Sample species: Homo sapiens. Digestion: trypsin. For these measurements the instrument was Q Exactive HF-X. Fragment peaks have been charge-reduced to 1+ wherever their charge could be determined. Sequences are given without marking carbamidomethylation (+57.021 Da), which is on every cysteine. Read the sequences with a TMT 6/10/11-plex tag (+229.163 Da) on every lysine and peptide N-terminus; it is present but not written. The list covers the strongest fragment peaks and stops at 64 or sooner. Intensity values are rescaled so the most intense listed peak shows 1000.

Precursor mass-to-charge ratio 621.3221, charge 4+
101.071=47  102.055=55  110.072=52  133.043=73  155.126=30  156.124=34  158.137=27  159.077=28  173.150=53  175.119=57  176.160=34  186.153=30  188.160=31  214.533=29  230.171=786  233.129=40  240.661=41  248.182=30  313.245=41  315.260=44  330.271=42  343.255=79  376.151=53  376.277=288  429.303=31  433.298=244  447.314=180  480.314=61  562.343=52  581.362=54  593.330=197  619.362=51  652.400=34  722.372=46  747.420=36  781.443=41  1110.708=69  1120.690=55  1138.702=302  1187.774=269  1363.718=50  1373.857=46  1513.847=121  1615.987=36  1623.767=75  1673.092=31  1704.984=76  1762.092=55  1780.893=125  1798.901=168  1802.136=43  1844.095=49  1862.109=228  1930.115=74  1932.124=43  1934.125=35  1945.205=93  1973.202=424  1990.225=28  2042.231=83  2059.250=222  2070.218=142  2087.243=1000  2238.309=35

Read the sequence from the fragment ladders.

For precursor m/z 621.3221 and charge 4+: neutral mass 2481.259 Da.

y series, C-terminal residue first, counted from water plus a proton (19.018):
y1 376.277: +357.259 = K(+229.16)
y2 433.298: +57.021 = G
y3 593.330: +160.032 = C(+57.02)
y4 722.372: +129.042 = E
Delta (MH+ - last y): 1759.89 = a stretch that the mass alone does not identify

The b ions, taken from the N-terminus, build up from a proton (1.007):
b1 343.255: +342.248 = L/I with the terminal +229.16
b2 480.314: +137.059 = H
b3 581.362: +101.048 = T
b4 652.400: +71.038 = A
b5 781.443: +129.043 = E
b6 1138.702: +357.259 = K(+229.16)
b ion 1513.847: +375.145 = a stretch that the mass alone does not identify

The complement of y 722.372 lies 247.05 from b 1513.847: a gap consistent with C(+57.02) + S

Reading, N- to C-terminus: LHTAEK[375.145][247.05]ECGK (unresolved stretches are given as masses). L is written for L/I.

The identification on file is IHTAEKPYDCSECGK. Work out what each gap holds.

PYD weighs 375.143, for the gap of 375.145.
C(+57.02)S weighs 247.063, for the gap of 247.05.
Calculated mass 2481.260 Da; observed 2481.259 Da.

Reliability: 99%
Ion assignments:
m/z 376.28: y1 +K
m/z 433.30: y2 +G
m/z 593.33: y3 +C
m/z 722.37: y4 +E
m/z 343.26: b1 +I
m/z 480.31: b2 +H
m/z 240.66: b2++
m/z 581.36: b3 +T
m/z 652.40: b4 +A
m/z 781.44: b5 +E
m/z 1138.70: b6 +K
m/z 1513.85: b9 +PYD
m/z 1120.69: b6-H2O
m/z 315.26: a1
m/z 1110.71: a6
m/z 376.15: PYD internal
m/z 102.06: immonium E
m/z 110.07: immonium H
m/z 133.04: immonium C(cam)
m/z 230.17: tag ion